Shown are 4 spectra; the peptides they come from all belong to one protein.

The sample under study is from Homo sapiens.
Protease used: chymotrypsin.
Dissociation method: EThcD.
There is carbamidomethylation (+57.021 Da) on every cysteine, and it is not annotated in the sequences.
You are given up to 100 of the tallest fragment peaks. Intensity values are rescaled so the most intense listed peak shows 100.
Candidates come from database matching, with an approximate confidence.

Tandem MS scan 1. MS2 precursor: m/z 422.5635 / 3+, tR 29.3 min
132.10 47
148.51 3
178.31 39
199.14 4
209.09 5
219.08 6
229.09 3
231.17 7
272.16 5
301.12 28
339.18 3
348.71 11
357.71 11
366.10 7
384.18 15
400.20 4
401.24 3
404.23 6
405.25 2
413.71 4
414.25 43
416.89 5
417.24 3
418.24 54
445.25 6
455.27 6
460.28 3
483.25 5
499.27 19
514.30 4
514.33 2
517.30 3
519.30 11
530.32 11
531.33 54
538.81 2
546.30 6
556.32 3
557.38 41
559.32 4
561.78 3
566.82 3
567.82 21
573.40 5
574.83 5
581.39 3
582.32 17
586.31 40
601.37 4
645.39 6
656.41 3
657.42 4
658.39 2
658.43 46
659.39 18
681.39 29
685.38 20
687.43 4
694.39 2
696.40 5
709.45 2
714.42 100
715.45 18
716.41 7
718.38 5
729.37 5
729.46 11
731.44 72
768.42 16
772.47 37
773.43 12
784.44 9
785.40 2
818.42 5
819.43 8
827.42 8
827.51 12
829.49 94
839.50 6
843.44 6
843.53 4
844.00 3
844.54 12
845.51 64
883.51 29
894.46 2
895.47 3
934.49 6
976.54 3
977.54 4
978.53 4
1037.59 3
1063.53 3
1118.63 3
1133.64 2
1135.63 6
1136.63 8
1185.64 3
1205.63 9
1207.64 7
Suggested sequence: NNPRSVVVHPF - secure, 99%
Peak assignments:
m/z 400.20: y3
m/z 784.44: y7
m/z 1037.59: y9
m/z 519.30: y9++
m/z 384.18: z3
m/z 483.25: z4
m/z 582.32: z5
m/z 681.39: z6
m/z 768.42: z7
m/z 229.09: b2
m/z 586.31: c5
m/z 685.38: c6
m/z 883.51: c8
m/z 559.32: c10++
m/z 1136.63: z10+H
m/z 416.89: prec-NH3+++

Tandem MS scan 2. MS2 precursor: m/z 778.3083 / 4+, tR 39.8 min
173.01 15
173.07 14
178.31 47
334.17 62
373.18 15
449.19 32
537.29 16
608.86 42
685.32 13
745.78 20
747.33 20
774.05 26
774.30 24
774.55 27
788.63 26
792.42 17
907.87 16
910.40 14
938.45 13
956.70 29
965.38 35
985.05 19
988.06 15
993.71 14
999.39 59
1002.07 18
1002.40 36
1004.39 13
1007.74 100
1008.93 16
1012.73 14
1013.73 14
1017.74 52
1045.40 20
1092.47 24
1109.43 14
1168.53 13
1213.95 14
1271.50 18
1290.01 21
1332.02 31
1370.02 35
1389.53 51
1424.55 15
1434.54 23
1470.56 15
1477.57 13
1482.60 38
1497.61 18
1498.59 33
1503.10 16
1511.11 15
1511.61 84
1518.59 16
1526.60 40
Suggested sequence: RCDHVRDCPDGADENDCQYPTCEQL - secure, 99%
Peak assignments:
m/z 747.33: y6
m/z 910.40: y7
m/z 1271.50: y21++
m/z 373.18: z3
m/z 1213.95: z20++
m/z 1332.02: z22++
m/z 1389.53: z23++
m/z 788.63: b19+++
m/z 993.71: b24+++
m/z 334.17: c2
m/z 449.19: c3
m/z 685.32: c5
m/z 907.87: c15++
m/z 965.38: c16++
m/z 1045.40: c17++
m/z 1109.43: c18++
m/z 1290.01: c21++
m/z 1370.02: c22++
m/z 1434.54: c23++
m/z 956.70: c23+++
m/z 999.39: c24+++
m/z 774.05: prec-NH3++++
m/z 774.30: prec-NH3++++ 13C
m/z 774.55: prec-NH3++++ 13C2

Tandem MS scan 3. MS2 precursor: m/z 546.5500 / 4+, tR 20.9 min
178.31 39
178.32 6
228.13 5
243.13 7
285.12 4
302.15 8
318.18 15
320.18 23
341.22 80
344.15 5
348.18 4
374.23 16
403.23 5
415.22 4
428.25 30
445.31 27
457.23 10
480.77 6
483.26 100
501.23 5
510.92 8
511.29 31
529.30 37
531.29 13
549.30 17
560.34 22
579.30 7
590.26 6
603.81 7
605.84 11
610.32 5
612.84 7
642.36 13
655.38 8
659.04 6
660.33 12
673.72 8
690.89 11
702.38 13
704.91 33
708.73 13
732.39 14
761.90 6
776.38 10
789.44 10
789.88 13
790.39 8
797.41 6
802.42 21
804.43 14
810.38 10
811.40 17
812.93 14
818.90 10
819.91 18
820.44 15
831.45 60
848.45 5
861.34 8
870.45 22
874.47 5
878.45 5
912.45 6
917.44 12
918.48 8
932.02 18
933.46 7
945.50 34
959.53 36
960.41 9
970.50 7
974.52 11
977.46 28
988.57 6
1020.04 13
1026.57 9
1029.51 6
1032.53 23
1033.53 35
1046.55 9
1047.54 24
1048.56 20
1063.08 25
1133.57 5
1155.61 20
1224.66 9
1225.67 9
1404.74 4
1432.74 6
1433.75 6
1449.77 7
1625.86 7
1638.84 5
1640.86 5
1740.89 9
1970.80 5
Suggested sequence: KVTVDM(+15.99)PRHIVVDPKNRY - secure, 99%
Peak assignments:
m/z 1640.86: y13
m/z 878.45: y14++
m/z 776.38: z6
m/z 974.52: z8
m/z 1224.66: z10
m/z 612.84: z10++
m/z 690.89: z11++
m/z 812.93: z13++
m/z 870.45: z14++
m/z 970.50: z16++
m/z 1020.04: z17++
m/z 445.31: c4
m/z 560.34: c5
m/z 804.43: c7
m/z 480.77: c8++
m/z 549.30: c9++
m/z 605.84: c10++
m/z 655.38: c11++
m/z 704.91: c12++
m/z 932.02: c16++
m/z 673.72: c17+++
m/z 1225.67: z10+H
m/z 1625.86: z13+H
m/z 1740.89: z14+H
m/z 959.53: c8-H

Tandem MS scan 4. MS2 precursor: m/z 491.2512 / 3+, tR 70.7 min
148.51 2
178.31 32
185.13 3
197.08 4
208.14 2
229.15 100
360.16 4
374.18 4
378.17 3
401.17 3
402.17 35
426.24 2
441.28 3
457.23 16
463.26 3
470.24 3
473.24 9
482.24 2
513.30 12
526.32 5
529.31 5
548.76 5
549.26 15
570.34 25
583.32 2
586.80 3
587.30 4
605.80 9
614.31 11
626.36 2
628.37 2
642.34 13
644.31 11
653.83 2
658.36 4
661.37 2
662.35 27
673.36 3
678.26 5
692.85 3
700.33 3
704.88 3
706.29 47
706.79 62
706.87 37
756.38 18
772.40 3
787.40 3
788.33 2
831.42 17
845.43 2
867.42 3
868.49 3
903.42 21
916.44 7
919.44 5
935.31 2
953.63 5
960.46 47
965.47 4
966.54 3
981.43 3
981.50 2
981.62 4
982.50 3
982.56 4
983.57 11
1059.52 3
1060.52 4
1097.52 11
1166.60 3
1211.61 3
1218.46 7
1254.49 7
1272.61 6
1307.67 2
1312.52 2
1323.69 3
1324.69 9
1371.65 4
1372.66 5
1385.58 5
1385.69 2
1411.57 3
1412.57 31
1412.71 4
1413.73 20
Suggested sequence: ALDPRM(+15.99)NEHLLF - secure, 99%
Peak assignments:
m/z 529.31: y4
m/z 658.36: y5
m/z 772.40: y6
m/z 919.44: y7
m/z 586.80: y9++
m/z 644.31: y10++
m/z 513.30: z4
m/z 642.34: z5
m/z 756.38: z6
m/z 903.42: z7
m/z 1059.52: z8
m/z 692.85: z11++
m/z 185.13: b2
m/z 653.83: b11++
m/z 570.34: c5
m/z 831.42: c7
m/z 960.46: c8
m/z 1097.52: c9
m/z 549.26: c9++
m/z 605.80: c10++
m/z 1323.69: c11
m/z 662.35: c11++
m/z 1060.52: z8+H
m/z 1272.61: z10+H
m/z 1385.69: z11+H
m/z 587.30: y9++ 13C

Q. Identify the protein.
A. Low-density lipoprotein receptor-related protein 2 (LRP2, P98164).